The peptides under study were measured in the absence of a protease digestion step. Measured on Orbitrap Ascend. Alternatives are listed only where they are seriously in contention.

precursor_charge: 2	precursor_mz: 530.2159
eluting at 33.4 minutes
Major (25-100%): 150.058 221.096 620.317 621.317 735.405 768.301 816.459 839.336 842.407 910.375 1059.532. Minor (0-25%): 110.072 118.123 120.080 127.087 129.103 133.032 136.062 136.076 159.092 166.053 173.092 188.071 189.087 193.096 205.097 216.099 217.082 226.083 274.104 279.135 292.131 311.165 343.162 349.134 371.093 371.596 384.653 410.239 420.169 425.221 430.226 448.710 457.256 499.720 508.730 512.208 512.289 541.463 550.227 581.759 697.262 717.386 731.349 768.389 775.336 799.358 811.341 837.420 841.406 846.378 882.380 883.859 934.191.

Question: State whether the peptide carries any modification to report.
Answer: Yes, modified as follows: oxidation on M5.

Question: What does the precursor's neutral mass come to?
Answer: The value is 1058.417 Da, the product of (m/z − 1.00728) and 2.

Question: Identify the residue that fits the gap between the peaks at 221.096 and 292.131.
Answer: Spacing 71.035 -> alanine (A), residue mass 71.037.

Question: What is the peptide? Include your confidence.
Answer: RYDDM[Oxidation]AAAM
Assignment confidence: 0.99

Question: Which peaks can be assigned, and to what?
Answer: y1 150.06, y2 221.10, y3 292.13, b4 550.23, b5 697.26, b5^2+ 349.13, b6 768.30, b6^2+ 384.65, b7 839.34, b7^2+ 420.17, b8 910.38, b7-CH4SO 775.34, b8-CH4SO 846.38, a7 811.34, a8 882.38, Y immonium 136.08

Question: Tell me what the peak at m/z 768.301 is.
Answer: The peak at m/z 768.301 comes from b6, that is, the first 6 residues (RYDDMA), charge 1+.

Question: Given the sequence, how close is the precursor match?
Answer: The calculated value is m/z 530.2153, and the resulting error is +1.1 ppm.

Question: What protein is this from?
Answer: 14-3-3 protein gamma (YWHAG, P61981), residues 19 to 27 (shared; other genes: 1).